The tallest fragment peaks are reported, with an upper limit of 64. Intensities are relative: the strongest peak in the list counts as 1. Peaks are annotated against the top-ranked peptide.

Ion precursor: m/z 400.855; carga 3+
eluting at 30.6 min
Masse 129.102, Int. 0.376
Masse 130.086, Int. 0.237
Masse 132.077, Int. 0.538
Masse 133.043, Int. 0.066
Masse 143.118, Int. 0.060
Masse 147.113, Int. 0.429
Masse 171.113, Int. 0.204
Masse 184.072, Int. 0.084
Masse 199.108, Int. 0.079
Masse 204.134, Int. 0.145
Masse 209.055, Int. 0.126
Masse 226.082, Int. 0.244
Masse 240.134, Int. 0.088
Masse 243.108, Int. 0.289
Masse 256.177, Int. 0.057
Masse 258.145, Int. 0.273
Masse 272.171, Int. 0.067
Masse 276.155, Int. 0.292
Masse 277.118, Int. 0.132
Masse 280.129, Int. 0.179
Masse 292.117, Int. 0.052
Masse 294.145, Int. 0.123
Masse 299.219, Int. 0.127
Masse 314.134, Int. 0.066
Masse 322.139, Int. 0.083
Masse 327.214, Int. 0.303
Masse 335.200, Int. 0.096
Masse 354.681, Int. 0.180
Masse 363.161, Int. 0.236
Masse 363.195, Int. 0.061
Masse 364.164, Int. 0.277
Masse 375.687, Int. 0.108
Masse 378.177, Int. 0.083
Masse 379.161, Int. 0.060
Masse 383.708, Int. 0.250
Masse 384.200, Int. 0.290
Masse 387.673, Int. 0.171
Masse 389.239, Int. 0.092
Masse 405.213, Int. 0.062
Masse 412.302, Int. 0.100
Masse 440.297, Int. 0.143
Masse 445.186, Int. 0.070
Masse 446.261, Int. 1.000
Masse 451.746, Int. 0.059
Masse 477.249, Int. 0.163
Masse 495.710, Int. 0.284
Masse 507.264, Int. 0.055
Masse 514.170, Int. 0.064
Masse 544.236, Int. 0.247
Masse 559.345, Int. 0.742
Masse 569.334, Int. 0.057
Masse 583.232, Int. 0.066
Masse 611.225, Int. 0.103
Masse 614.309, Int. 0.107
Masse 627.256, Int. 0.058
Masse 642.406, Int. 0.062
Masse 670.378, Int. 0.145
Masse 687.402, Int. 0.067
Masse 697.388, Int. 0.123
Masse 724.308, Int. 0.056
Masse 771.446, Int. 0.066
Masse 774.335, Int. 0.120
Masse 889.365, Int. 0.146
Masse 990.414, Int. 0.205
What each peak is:
mz,ion
147.113,y(1)
204.134,y(2)
364.164,y(3)
477.249,y(4)
614.309,y(5)
774.335,y(6)
387.673,y(6)++
889.365,y(7)
445.186,y(7)++
990.414,y(8)
495.710,y(8)++
544.236,y(9)++
363.161,y(9)+++
724.308,b(6)
129.102,y(1)-H2O
130.086,y(1)-NH3
379.161,y(6)-NH3++
314.134,int(PTD)
514.170,int(TDC[Carbamidomethyl]H)
611.225,int(PTDC[Carbamidomethyl]H)
133.043,imm(C(cam))
Likeliest peptide: IPTDC[Carbamidomethyl]HIC[Carbamidomethyl]GK
Estimated confidence: very strong, 99%
Modified residues: carbamidomethylation on C5 and carbamidomethylation on C8 | Intensity explained: 33% | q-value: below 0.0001 | Protein's organism: Trichoplusia ni | Precursor neutral mass: 1199.543 Da | Order taken from the database: none

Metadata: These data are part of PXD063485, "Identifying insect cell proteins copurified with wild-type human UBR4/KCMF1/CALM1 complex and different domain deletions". The sample comes from Trichoplusia ni. The sample: strain: High Five cells; material: purified recombinant human UBR4/KCMF1/CALM1 complex with copurified insect proteins; extract: HisTrap affinity and size-exclusion purification. The digestion used trypsin. Acquisition details: instrument Orbitrap Exploris 480, fragmentation HCD.